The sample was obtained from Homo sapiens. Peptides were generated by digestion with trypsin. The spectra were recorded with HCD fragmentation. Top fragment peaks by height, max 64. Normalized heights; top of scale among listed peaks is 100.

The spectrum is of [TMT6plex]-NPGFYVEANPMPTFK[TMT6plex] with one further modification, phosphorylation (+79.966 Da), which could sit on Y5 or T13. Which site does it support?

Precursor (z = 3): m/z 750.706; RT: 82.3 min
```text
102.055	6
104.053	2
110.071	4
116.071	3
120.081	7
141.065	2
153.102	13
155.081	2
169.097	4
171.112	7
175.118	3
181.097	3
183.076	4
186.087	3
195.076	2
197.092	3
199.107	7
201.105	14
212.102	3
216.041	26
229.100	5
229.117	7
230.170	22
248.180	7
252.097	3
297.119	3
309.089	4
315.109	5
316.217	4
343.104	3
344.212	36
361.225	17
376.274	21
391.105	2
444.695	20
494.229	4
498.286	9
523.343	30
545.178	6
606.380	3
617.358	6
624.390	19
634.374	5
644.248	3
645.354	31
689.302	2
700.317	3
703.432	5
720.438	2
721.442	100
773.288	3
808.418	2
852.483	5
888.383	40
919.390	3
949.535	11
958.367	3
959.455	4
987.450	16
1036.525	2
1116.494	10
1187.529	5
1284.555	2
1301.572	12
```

A modification at Y5 accounts for y_3 at 624.390, y_4 at 721.442 and b_5 at 888.383, whereas one at T13 does not. The location is Y5: [TMT6plex]-NPGFY[Phospho]VEANPMPTFK[TMT6plex].

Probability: 99%
Peak identities: [(721.442, "y_4"), (888.383, "b_5"), (344.212, "b_1"), (645.354, "b_4"), (523.343, "y_2"), (216.041, "immonium Y(ph)"), (230.170, "whole tag"), (376.274, "y_1"), (624.390, "y_3"), (361.225, "y_4++"), (987.450, "b_6"), (201.105, "internal-PM-CO"), (1301.572, "b_9"), (949.535, "y_6"), (1116.494, "b_7"), (498.286, "b_3"), (199.107, "internal-PT"), (171.112, "internal-PT-CO"), (229.117, "internal-VE"), (120.081, "immonium F"), (545.178, "internal-PGFY[Phospho]"), (102.055, "immonium E"), (617.358, "a_4"), (1187.529, "b_8"), (229.100, "internal-PM"), (315.109, "internal-Y[Phospho]V-CO"), (852.483, "y_5"), (703.432, "y_4-H2O"), (316.217, "a_1"), (959.455, "a_6"), (773.288, "internal-PGFY[Phospho]VE"), (186.087, "internal-AN"), (212.102, "internal-NP"), (181.097, "internal-PT-H2O"), (343.104, "internal-Y[Phospho]V"), (644.248, "internal-PGFY[Phospho]V"), (606.380, "y_3-H2O"), (391.105, "internal-FY[Phospho]"), (155.081, "internal-PG"), (1284.555, "b_9-NH3"), (104.053, "immonium M")]